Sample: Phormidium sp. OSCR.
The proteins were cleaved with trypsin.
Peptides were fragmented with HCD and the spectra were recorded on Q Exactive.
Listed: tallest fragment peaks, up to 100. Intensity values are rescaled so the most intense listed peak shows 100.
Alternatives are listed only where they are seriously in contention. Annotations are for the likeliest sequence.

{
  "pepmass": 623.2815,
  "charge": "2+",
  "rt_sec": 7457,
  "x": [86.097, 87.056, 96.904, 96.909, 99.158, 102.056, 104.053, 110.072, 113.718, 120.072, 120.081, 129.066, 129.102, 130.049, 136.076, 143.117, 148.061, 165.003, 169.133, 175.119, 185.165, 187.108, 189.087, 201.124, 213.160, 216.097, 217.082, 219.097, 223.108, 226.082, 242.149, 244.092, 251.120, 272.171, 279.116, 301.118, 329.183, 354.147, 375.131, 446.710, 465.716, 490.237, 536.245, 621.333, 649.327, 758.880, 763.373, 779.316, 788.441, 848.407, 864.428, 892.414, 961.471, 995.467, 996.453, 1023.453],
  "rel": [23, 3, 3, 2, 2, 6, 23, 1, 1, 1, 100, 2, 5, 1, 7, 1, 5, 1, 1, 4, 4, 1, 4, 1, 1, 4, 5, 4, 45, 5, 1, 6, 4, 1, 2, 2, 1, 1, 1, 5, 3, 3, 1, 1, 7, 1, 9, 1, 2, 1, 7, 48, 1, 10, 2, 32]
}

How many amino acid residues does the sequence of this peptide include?
Residues: 10.

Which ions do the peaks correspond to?
223.108 -> y2; 354.147 -> y3; 536.245 -> b4; 649.327 -> b5; 763.373 -> b6; 892.414 -> b7; 446.710 -> b7^2; 1023.453 -> b8; 621.333 -> a5; 189.087 -> internal DT-28; 216.097 -> internal NE-28; 217.082 -> internal DT; 226.082 -> internal NE-18; 244.092 -> internal NE; 251.120 -> internal MF-28; 279.116 -> internal MF; 329.183 -> internal TIN; 375.131 -> internal NEM; 86.097 -> immonium L/I; 87.056 -> immonium N; 102.056 -> immonium E; 104.053 -> immonium M; 120.081 -> immonium F; 136.076 -> immonium Y

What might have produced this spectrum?
YRDTINEMFG
Conf.: very high, 98%

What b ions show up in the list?
b4, b5, b6, b7 and b8.